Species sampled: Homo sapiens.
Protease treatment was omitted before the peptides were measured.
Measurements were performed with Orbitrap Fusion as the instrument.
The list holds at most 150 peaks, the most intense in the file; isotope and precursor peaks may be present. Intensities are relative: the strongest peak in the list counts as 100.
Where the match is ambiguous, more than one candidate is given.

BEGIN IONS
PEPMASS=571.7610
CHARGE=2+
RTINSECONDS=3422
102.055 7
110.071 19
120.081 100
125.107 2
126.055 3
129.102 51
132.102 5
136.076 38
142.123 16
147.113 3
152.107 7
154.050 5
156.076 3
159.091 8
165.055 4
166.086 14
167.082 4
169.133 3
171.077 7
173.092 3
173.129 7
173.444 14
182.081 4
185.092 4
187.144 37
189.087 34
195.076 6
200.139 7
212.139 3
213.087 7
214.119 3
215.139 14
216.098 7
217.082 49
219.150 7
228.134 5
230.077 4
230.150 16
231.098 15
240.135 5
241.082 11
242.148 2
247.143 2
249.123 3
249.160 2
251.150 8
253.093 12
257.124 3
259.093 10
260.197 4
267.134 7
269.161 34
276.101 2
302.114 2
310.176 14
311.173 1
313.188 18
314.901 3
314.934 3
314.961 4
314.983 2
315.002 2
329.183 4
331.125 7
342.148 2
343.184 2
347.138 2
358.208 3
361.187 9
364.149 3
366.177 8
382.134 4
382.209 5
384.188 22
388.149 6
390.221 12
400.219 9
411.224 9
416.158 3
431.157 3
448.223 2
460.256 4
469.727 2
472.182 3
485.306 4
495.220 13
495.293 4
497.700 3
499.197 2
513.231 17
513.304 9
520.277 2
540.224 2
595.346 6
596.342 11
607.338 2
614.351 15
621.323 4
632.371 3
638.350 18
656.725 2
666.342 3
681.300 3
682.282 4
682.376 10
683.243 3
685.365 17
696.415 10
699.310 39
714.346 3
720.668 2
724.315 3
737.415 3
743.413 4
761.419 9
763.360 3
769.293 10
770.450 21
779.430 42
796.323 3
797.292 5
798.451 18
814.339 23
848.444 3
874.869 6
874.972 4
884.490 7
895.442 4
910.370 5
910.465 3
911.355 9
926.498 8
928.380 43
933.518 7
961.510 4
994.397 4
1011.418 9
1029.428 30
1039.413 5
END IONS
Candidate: LTNDWEDHL
Estimated confidence: 99%
Competing matches: none in contention
PTMs: none
Monoisotopic mass: 1141.5040 Da
Intensity explained: 29%
Cleavages seen: 8 of 8
Precursor neutral mass: 1141.507 Da
Explained peaks: {"132.102": "y1", "269.161": "y2", "384.188": "y3", "513.231": "y4", "699.310": "y5", "814.339": "y6", "928.380": "y7", "1029.428": "y8", "215.139": "b2", "329.183": "b3", "1011.418": "b8", "251.150": "y2-H2O", "366.177": "y3-H2O", "495.220": "y4-H2O", "681.300": "y5-H2O", "796.323": "y6-H2O", "910.370": "y7-H2O", "911.355": "y7-NH3", "311.173": "b3-H2O", "994.397": "b8-NH3", "497.700": "b8-NH3++", "187.144": "a2", "331.125": "TND internal", "382.134": "EDH internal", "416.158": "NDW internal", "431.157": "DWE internal", "102.055": "Imm-E", "110.071": "Imm-H", "159.091": "Imm-W"}
Apparently also in the isolation window: SEFPSKSITF, charge 2, m/z 571.79; its peaks: y1 166.086, b2 217.082, y2 267.134, b3 364.149, y5 595.346, y6 682.376, b7 763.360, y7 779.430, y8 926.498